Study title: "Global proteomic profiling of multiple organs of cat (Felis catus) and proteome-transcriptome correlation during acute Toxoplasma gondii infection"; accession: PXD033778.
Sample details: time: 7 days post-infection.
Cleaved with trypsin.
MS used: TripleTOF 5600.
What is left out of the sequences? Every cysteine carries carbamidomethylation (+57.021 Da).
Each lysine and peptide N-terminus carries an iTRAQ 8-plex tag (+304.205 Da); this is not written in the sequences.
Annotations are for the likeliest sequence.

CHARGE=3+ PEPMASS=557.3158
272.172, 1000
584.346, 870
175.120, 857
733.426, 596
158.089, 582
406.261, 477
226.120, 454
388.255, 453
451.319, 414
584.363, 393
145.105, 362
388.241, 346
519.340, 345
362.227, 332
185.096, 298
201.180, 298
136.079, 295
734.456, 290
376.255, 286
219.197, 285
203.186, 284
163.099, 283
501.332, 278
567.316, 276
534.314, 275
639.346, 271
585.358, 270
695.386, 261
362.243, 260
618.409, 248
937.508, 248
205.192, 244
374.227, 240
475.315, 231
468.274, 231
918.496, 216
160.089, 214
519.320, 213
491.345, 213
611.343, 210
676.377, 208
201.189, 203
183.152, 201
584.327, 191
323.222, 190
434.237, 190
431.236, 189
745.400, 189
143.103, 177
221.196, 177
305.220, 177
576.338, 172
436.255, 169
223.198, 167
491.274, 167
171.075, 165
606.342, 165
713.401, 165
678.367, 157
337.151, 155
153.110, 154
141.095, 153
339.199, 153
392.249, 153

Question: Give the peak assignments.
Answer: y1 +R = 175.120; y5 = 584.346; y8 +PQQ = 937.508; b1 +T = 406.261; b2 +L = 519.340; b3 +V = 618.409; b4 +D = 733.426; y1-NH3 = 158.089; y5-NH3 = 567.316; y6-NH3 = 695.386; b2-H2O = 501.332; a2 = 491.345; int(QPL) = 339.199

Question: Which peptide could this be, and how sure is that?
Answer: TLVDPQQPLQAR
Probability correct: 99%

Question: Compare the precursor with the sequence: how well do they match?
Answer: Using the theoretical m/z of 557.3228, one obtains an error of -12.6 ppm.

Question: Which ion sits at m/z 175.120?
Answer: The ion y1 gives the peak at m/z 175.120; it corresponds to the last residue (R), charge 1+.